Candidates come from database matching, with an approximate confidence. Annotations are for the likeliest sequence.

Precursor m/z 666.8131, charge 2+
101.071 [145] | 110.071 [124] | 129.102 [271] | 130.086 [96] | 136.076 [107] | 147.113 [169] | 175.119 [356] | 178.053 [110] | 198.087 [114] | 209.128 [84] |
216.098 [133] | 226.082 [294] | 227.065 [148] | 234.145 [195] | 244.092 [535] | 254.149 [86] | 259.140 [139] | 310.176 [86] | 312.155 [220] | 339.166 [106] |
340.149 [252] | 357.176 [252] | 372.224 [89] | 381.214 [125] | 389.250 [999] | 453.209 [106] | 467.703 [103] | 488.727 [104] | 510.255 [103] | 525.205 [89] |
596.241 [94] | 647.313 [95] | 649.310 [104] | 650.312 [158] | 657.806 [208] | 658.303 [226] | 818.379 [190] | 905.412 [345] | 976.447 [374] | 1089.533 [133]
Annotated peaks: y1 +K = 147.113, y2 +S = 234.145, y3 +F = 381.214, y4 +E = 510.255, y5 +H = 647.313, y7 +GN = 818.379, y8 +S = 905.412, y8^2 = 453.209, y9 +A = 976.447, y9^2 = 488.727, y10 +I = 1089.533, b2 +QD = 244.092, b3 +I = 357.176, y1-H2O = 129.102, y1-NH3 = 130.086, b2-H2O = 226.082, b2-NH3 = 227.065, b3-H2O = 339.166, b3-NH3 = 340.149, b9-H2O^2 = 467.703, a1 = 101.071, a2 = 216.098, precursor-H2O^2 = 657.806, precursor-NH3^2 = 658.303, H immonium = 110.071
Putative IDs:
1) QDIASGNHEFSK 99%
Elemental formula: C56H85N17O21
Theoretical neutral mass: 1331.6106 Da
Precursor mass error: +0.8 ppm
Explained intensity: 63%
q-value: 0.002
Source protein: NADH-ubiquinone oxidoreductase 75 kDa subunit, mitochondrial (Ndufs1, Q66HF1)
Protein positions: 453-464
Peptide ends: one end was not made by the enzyme
Order not shown by the fragments: Q1-D2, G6-N7

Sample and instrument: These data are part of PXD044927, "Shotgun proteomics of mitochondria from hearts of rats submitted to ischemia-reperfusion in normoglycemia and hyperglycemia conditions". The sample derives from Rattus norvegicus. The sample: material: cardiac mitochondria; treatment: ex vivo ischemia-reperfusion; medium: hyperglycemic Krebs-Henseleit buffer. The protease used was trypsin. Analysis was carried out on Q Exactive HF.